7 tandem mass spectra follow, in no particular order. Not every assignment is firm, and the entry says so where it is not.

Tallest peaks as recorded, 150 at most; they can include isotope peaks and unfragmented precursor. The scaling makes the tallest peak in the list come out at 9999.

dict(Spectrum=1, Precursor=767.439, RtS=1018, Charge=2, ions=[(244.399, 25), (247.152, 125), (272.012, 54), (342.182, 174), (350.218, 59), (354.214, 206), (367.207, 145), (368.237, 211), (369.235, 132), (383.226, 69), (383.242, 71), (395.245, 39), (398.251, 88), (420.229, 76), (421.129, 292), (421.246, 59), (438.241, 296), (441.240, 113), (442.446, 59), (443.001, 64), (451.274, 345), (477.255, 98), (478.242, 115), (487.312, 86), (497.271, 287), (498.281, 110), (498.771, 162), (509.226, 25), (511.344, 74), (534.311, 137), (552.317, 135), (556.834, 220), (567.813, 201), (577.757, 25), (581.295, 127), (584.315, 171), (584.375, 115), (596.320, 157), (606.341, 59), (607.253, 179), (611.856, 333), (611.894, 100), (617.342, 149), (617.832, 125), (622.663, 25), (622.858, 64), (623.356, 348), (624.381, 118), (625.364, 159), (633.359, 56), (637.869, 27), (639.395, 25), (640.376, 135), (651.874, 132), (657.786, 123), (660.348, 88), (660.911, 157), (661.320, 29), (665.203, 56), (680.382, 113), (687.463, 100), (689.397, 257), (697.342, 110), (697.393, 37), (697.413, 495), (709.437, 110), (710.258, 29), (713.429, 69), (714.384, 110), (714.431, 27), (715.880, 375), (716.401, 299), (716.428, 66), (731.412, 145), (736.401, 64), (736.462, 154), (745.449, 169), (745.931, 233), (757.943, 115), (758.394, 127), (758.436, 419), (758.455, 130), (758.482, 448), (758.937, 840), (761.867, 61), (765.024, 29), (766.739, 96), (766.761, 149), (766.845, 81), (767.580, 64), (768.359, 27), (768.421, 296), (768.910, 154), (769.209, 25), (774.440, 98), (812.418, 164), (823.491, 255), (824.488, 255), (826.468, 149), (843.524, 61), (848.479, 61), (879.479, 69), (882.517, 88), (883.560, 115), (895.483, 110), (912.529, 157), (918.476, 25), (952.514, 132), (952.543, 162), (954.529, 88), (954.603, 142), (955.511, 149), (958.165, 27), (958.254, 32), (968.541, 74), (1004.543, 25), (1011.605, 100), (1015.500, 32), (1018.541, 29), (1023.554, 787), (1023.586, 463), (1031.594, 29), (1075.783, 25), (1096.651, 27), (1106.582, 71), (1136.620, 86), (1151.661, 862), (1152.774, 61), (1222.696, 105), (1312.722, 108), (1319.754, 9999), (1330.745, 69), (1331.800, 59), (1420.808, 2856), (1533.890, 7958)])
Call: ITPAKAESIK(cam)QYK (medium)
Interpreted peaks:
- y11, 1319.754
- p, 1533.890
- y12, 1420.808
- y9, 1151.661
- p-17^2, 758.937
- y8, 1023.554
- p-18^2, 758.436
- y4, 623.356
- y10^2, 611.856
- y3, 438.241
- y6, 823.491
- y6 isotope, 824.488
- internal PAKA, 368.237
- y9-17^2, 567.813
- internal PAKAES, 584.315
- y11-17^2, 651.874
- y7, 952.514
- y10, 1222.696
- internal K(cam)QY, 477.255
- y3-18, 420.229
- b4, 383.226
- y4-17, 606.341
- b10, 1096.651

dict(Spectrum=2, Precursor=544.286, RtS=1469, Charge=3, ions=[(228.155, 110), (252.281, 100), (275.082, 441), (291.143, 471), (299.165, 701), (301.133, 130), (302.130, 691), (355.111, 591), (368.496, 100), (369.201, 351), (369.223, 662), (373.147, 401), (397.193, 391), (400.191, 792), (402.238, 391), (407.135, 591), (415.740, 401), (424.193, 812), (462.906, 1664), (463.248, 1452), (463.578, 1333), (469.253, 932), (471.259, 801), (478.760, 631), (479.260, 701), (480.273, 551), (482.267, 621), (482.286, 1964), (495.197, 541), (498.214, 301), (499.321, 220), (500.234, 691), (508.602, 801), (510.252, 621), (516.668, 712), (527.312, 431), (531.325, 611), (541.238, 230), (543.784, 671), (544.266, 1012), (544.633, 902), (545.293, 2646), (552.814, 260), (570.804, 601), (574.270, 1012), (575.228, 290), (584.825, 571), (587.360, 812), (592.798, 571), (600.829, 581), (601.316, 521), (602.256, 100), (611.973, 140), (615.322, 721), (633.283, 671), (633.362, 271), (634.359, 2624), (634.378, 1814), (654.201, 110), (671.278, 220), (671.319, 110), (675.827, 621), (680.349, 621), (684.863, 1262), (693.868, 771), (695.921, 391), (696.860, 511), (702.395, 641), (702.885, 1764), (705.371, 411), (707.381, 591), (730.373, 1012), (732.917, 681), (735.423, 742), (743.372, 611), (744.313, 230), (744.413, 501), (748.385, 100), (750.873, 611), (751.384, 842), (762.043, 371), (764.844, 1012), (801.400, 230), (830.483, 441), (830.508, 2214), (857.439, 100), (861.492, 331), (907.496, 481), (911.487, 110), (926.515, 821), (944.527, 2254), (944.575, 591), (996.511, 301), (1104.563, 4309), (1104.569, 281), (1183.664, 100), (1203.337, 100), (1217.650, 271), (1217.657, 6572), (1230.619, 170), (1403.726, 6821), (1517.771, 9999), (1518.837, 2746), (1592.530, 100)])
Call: INWIC(cam)NPVHKH(cam)R (low); else INWIC(cam)NPVHK(cam)HR (very low)
Positional isomers that this scan does not fully resolve.
Interpreted peaks (best match):
- y11, 1517.771
- y10, 1403.726
- y8, 1104.563
- y4, 634.359
- y7, 944.527
- y11-17^2, 750.873
- y3-17, 480.273
- y6, 830.483
- b3-17, 397.193
- y2, 369.201
- y9, 1217.650

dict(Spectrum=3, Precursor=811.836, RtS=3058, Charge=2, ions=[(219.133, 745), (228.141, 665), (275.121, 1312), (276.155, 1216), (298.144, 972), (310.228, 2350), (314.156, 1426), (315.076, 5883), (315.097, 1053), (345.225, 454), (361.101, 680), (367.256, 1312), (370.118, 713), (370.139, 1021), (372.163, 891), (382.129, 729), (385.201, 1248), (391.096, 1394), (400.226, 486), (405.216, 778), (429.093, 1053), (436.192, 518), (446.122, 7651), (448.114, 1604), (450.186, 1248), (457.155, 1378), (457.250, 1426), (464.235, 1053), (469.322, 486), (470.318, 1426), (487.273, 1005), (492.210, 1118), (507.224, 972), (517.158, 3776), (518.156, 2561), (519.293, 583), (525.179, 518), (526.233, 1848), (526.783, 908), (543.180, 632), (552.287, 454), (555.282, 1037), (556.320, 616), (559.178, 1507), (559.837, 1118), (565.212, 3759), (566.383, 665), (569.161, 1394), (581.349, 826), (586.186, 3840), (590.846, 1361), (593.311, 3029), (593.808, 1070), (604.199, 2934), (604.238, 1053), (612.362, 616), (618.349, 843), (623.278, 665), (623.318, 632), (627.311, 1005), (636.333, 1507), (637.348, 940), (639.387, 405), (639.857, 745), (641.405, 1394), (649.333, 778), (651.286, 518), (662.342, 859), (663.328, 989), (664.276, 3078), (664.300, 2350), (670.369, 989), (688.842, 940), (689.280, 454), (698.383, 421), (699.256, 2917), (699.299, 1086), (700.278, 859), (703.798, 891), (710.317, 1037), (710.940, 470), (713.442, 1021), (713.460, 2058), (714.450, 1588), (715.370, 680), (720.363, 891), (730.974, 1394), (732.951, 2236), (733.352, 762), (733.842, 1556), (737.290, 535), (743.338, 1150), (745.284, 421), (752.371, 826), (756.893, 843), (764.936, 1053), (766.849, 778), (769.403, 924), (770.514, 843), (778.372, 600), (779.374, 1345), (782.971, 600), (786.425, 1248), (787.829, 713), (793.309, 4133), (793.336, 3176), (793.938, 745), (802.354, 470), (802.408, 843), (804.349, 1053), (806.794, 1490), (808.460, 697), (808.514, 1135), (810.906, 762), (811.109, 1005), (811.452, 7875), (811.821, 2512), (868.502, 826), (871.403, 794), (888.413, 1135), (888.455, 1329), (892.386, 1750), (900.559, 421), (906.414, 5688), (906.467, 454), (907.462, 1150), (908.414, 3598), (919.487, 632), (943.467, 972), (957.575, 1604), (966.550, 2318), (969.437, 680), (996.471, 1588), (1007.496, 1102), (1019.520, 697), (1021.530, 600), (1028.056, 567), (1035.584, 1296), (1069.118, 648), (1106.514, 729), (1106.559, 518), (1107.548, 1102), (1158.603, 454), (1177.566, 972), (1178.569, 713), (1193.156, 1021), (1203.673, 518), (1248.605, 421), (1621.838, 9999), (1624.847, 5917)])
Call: C(cam)GN(-nh3)MASILEVDDC(cam)R (medium)
Interpreted peaks:
- b4, 446.122
- b3, 315.076
- y7, 906.414
- y6, 793.309
- b6-18, 586.186
- b5, 517.158
- y4, 565.212
- y5, 664.276
- b6, 604.199
- b7-18, 699.256
- internal DDC(cam), 391.096
- y3, 450.186
- y7-18, 888.413
- b4-17, 429.093
- y10, 1177.566
- y9, 1106.514
- y10 isotope, 1178.569

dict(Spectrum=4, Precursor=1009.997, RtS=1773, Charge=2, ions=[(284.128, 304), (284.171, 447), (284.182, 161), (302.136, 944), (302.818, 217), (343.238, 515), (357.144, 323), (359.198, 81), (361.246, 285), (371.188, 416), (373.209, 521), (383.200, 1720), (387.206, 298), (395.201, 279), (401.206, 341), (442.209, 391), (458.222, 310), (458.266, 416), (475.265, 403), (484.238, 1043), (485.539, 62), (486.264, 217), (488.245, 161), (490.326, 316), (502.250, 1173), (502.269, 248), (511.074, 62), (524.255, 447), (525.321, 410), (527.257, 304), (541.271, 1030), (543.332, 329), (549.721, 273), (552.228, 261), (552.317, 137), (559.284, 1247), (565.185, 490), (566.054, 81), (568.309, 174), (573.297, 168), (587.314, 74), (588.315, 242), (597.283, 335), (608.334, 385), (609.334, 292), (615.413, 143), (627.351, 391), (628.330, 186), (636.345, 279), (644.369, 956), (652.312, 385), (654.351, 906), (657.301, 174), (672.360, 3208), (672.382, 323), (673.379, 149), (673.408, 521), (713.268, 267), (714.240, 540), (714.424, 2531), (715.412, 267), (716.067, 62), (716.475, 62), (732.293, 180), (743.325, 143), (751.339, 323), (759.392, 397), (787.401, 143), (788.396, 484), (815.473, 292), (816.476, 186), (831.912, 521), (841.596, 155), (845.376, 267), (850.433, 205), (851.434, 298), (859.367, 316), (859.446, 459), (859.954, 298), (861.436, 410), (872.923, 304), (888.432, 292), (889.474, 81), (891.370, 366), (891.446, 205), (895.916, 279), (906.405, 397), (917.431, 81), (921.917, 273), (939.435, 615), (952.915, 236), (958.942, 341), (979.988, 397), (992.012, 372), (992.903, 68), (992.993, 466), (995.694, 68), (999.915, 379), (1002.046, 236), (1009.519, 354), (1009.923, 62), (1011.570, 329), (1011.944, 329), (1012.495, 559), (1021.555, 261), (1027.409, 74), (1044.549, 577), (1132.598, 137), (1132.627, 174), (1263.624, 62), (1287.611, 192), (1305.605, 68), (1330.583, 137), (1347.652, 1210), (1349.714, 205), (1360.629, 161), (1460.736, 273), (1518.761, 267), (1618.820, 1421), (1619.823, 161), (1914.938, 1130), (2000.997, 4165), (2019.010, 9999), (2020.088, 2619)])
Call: AETVTGIDTSDNTPQQTIK (high)
Interpreted peaks:
- p, 2019.010
- b7, 672.360
- y6, 714.424
- b4-18, 383.200
- y15, 1618.820
- b6, 559.284
- y12, 1347.652
- b5, 502.250
- b5-18, 484.238
- b6-18, 541.271
- a7, 644.369
- b3, 302.136
- b7-18, 654.351
- y9, 1044.549
- a4, 373.209
- y3-18, 343.238
- y16^2, 859.446
- y14^2, 759.392
- b4, 401.206
- b3-18, 284.128
- y16^2 isotope, 859.954
- y7, 815.473
- b9, 888.432
- y3, 361.246
- y13, 1460.736
- y16-18^2, 850.433
- y7 isotope, 816.476
- y15 isotope, 1619.823
- b8, 787.401
- internal TVTG, 359.198
- b13, 1305.605

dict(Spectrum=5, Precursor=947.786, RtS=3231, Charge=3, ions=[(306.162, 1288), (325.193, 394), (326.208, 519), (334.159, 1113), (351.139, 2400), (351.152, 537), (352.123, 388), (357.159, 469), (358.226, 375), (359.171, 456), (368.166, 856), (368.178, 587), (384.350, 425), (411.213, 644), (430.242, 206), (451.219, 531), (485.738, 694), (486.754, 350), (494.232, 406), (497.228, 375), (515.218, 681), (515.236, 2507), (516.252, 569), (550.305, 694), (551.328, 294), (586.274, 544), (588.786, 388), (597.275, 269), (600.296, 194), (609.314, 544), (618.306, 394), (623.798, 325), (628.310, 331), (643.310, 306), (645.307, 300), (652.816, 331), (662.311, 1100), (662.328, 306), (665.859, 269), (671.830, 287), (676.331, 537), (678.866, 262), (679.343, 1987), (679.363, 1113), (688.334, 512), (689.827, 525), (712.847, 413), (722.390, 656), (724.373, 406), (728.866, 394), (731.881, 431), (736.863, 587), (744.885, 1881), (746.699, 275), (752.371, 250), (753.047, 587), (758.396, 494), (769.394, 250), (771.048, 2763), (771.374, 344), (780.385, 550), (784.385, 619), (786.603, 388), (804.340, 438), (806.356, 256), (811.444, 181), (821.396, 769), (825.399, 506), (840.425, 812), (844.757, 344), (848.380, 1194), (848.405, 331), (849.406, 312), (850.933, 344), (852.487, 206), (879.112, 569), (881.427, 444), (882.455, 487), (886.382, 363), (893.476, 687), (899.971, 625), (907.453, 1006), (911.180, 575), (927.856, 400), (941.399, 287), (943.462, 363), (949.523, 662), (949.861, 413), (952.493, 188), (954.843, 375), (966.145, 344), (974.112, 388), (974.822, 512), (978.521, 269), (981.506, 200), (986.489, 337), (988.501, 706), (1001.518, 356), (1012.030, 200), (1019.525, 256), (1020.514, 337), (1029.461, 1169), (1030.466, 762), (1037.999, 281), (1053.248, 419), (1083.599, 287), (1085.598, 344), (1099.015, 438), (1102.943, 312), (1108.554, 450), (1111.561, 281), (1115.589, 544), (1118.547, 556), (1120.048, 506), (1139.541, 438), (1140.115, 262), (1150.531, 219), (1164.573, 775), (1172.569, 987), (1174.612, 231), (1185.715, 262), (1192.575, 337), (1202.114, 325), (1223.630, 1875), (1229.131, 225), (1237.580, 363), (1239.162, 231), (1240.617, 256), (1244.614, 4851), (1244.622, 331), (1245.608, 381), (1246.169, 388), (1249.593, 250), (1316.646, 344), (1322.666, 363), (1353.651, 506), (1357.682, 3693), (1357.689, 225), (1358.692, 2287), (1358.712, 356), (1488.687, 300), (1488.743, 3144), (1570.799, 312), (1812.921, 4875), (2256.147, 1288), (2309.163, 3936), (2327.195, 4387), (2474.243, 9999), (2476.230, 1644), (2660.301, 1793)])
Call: IAATMENAQKGEIMPNIPQMSAFWY (fairly high)
Interpreted peaks:
- b23, 2474.243
- b17, 1812.921
- b12, 1244.614
- b22, 2327.195
- b22-18, 2309.163
- b13, 1357.682
- b14, 1488.743
- y3, 515.236
- b13 isotope, 1358.692
- b13^2, 679.343
- b14^2, 744.885
- b24, 2660.301
- b21, 2256.147
- y8, 1029.461
- y2, 368.166
- y8 isotope, 1030.466
- internal PNIPQ, 550.305
- b15-18^2, 784.385
- y4, 586.274
- b21-17^2, 1120.048
- y11, 1353.651
- y6, 804.340
- internal PNI, 325.193
- b12 isotope, 1245.608
- y3-18, 497.228
- y17^2, 1020.514
- b19^2, 1019.525

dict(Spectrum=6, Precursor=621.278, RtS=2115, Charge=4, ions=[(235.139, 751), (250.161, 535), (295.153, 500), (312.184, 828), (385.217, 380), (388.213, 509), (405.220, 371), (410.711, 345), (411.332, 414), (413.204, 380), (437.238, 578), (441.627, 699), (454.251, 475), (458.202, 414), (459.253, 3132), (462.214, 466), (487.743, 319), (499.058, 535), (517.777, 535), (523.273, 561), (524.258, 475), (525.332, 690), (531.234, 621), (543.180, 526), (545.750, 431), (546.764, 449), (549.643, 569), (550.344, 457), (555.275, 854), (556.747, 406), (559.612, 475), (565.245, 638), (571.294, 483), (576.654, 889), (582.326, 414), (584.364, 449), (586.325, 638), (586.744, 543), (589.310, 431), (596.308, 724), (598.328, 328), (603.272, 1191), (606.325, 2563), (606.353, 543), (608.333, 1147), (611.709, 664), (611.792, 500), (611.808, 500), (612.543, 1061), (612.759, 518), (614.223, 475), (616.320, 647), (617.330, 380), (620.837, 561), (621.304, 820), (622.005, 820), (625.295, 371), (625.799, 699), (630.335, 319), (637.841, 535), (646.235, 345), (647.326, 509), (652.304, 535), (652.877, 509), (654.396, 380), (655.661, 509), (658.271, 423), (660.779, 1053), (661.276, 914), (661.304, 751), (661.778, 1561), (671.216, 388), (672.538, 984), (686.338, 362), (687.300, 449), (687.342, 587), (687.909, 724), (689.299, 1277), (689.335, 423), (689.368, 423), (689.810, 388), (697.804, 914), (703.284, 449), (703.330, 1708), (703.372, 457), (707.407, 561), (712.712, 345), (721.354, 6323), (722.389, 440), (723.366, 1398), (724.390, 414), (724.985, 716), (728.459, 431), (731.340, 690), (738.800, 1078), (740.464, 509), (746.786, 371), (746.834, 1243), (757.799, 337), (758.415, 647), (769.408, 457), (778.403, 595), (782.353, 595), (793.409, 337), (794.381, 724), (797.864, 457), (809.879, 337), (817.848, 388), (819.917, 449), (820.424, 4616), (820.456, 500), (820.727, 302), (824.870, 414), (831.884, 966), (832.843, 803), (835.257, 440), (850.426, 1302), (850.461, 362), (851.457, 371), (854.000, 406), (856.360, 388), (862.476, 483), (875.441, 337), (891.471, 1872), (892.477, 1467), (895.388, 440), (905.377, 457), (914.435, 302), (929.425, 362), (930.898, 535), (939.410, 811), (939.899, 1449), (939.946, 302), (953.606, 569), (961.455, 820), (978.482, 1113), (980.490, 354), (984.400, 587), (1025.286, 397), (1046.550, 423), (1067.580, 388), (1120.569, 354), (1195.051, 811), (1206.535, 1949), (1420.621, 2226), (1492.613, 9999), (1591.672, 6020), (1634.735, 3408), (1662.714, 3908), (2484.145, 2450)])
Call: RYPERC(cam)NNDN(deam)GDVAVDFFHR (fairly high)
Interpreted peaks:
- b12, 1492.613
- y5, 721.354
- b13, 1591.672
- y6, 820.424
- b14, 1662.714
- y3, 459.253
- y4, 606.325
- y7, 891.471
- y5-18, 703.330
- y7 isotope, 892.477
- y17^3, 689.299
- b9^2, 603.272
- b10^2, 660.779
- b10^2 isotope, 661.276
- y2, 312.184
- b13^3, 531.234
- y7-18^2, 437.238
- y2-17, 295.153
- b8^2, 545.750
- internal DVAV, 385.217
- y6^2, 410.711

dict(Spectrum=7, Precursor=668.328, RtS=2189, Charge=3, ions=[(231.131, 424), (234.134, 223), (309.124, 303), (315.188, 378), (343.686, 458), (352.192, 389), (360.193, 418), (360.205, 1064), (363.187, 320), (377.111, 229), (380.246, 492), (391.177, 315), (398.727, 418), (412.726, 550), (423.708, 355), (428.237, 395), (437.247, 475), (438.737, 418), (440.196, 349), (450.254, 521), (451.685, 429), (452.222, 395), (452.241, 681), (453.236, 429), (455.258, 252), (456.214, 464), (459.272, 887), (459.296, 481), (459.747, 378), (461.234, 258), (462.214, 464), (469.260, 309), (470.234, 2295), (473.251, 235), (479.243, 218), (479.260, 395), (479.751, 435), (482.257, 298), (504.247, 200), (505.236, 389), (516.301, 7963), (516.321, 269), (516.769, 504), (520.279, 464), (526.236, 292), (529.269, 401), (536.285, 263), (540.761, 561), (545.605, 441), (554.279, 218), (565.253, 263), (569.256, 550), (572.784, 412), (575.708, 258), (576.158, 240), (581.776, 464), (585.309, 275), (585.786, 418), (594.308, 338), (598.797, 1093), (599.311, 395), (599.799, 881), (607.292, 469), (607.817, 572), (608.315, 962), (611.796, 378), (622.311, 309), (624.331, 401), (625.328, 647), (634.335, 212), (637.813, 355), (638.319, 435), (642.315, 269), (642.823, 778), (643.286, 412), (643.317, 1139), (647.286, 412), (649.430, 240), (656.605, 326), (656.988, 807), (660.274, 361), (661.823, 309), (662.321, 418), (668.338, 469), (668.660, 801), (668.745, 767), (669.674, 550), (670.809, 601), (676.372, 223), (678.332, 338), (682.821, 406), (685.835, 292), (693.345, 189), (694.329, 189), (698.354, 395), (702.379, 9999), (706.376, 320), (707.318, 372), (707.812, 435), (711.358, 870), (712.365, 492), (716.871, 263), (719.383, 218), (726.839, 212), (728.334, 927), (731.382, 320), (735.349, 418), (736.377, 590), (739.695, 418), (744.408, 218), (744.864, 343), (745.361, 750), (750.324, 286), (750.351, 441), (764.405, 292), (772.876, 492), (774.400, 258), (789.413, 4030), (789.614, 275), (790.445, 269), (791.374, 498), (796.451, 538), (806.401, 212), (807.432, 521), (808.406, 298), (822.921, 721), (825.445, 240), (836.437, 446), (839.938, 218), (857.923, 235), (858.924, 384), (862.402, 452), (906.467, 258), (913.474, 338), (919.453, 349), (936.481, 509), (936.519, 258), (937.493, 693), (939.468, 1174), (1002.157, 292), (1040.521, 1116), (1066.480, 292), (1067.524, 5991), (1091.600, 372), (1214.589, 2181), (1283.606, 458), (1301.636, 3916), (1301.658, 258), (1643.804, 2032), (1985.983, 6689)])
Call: GKHETASIDQFSWGVANR (fairly high)
Interpreted peaks:
- y6, 702.379
- y5, 516.301
- b10, 1067.524
- y7, 789.413
- b12, 1301.636
- b9^2, 470.234
- b11, 1214.589
- b15, 1643.804
- b9, 939.468
- b11-18^2, 598.797
- y3, 360.205
- y4, 459.272
- b7, 711.358
- b8^2, 412.726
- y8, 936.481
- b7 isotope, 712.365
- b14^2, 772.876
- b6-17, 607.292
- p^3, 668.338
- y10-17^2, 581.776
- b12-18, 1283.606
- y11-17^2, 638.319
- b13-18^2, 735.349
- y8-18^2, 459.747
- y8-17, 919.453
- b12-18^2, 642.315
- y13-18^2, 716.871
- b9-18^2, 461.234
- b16^2, 857.923
- b7-18, 693.345
- b7-17, 694.329

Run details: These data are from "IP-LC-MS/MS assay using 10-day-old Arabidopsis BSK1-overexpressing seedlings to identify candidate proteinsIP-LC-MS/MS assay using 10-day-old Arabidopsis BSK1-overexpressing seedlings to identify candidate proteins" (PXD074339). The biological source of the sample is Arabidopsis thaliana. Experimental condition: material: seedlings; time: 10 days; extract: anti-GFP immunoprecipitation. The protease here was trypsin. Mass spectrometer timsTOF Pro, fragmentation CID.